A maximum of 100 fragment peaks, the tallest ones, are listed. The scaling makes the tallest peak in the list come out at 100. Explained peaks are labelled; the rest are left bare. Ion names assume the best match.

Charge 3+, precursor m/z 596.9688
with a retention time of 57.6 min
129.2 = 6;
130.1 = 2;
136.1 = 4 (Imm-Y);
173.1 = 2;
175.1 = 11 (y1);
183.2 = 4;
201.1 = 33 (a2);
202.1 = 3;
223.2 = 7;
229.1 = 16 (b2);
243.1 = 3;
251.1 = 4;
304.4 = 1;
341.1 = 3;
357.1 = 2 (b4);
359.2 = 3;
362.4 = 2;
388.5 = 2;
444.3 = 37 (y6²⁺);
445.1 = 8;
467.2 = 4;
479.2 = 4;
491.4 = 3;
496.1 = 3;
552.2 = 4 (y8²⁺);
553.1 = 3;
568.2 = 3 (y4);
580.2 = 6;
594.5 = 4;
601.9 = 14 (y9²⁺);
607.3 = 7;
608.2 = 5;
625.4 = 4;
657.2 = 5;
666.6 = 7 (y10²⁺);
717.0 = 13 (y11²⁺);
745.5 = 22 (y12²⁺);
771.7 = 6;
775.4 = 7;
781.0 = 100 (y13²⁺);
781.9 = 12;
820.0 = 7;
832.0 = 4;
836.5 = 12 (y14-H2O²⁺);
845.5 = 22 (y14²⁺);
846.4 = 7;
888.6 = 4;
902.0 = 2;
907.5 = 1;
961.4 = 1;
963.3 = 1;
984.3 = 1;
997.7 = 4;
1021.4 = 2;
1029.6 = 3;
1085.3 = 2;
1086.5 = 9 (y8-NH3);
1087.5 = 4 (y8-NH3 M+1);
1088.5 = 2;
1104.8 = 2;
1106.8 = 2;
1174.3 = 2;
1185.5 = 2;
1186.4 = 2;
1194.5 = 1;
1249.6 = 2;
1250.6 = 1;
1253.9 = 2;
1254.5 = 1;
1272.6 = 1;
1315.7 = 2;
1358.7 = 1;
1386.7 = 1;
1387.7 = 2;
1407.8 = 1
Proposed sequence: VEAGTEVTDYRFFVR
Match confidence: very strong
PTMs: none; Theoretical neutral mass: 1787.8842 Da; Error: +0.2 ppm; Intensity explained: 63%; Bond coverage: 10 of 14; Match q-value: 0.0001; Measured neutral mass: 1787.885 Da; Stretches of unproven order: T8-D9, Y10-R11, F12-V14

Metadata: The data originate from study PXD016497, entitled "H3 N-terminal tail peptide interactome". In terms of species, the sample is from Xenopus laevis. Sample details: material: egg extract; extract: biotinylated H3.3 N-terminal tail peptide pull-down, streptavidin beads. Digested with trypsin. Peptides were fragmented with HCD and the spectra were recorded on Orbitrap Fusion. Fragments were measured at unit resolution, so match them within 0.5 m/z.